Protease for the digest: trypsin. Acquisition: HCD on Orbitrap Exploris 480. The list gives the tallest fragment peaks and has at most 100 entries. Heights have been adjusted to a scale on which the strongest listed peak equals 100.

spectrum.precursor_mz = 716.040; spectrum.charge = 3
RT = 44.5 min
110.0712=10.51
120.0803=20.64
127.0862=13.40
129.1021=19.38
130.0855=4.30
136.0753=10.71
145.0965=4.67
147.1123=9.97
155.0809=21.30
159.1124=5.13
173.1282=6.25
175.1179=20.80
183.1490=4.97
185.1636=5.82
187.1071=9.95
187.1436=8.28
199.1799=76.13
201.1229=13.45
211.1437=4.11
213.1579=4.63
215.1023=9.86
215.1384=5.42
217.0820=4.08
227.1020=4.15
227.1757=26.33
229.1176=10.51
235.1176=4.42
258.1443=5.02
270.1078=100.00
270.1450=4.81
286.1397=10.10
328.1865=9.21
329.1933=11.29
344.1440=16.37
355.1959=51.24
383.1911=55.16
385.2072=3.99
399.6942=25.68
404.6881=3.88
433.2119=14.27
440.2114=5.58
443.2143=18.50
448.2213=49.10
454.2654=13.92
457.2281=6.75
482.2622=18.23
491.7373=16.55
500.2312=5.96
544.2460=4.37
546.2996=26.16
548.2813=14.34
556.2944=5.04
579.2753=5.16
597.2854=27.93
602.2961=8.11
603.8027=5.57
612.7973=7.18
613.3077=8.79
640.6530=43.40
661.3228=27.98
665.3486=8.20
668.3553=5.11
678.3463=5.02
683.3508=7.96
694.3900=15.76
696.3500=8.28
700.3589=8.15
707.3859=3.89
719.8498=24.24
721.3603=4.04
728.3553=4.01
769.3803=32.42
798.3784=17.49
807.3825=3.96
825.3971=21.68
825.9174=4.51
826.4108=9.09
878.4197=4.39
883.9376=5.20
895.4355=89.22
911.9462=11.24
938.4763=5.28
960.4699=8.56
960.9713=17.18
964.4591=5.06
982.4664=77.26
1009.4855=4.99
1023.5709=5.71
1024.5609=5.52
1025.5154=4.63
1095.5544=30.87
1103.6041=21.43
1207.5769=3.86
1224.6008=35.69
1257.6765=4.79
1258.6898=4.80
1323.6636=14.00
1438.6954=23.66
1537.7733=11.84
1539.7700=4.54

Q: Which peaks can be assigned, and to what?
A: 270.11 is int. PGD, 895.44 is y8+, 982.47 is y9+, 199.18 is a2+, 383.19 is int. LPGD, 448.22 is y8++, 640.65 is y18+++, 1224.60 is y11+, 769.38 is y14++, 1095.55 is y10+, 661.32 is y6+, 597.29 is int. PGDIVD, 227.18 is b2+, 546.30 is y5+, 399.69 is y7++, 719.85 is y13++, 1438.70 is y13+, 155.08 is int. PG, 175.12 is y1+, 443.21 is int. DIVD, 482.26 is int. PGDIV, 798.38 is y7+, 960.97 is y18++ M+1, 491.74 is y9++, 344.14 is int. DVE, 548.28 is y10++, 433.21 is y4+, 1323.66 is y12+, 201.12 is int. IS, 127.09 is int. PG-CO, 1537.77 is y14+, 911.95 is y17++, 110.07 is imm H, 229.12 is int. DI, 286.14 is int. GDI, 187.11 is int. VD-CO, 215.10 is int. VD, 328.19 is int. DIV, 960.47 is y18++, 612.80 is y11++, 457.23 is int. DVEI, 173.13 is int. IS-CO, 185.16 is int. IV-CO, 603.80 is y11-H2O++, 964.46 is y9-H2O+, 678.35 is y19+++, 183.15 is int. LP-CO, 213.16 is int. IV, 825.92 is y15++, 235.12 is int. PH, 878.42 is y8-NH3+, 211.14 is int. LP, 385.21 is int. GDIV, 1207.58 is y11-NH3+

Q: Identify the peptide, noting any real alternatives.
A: {"ILPGDIVDVEISPHDLSNGR": "99%"}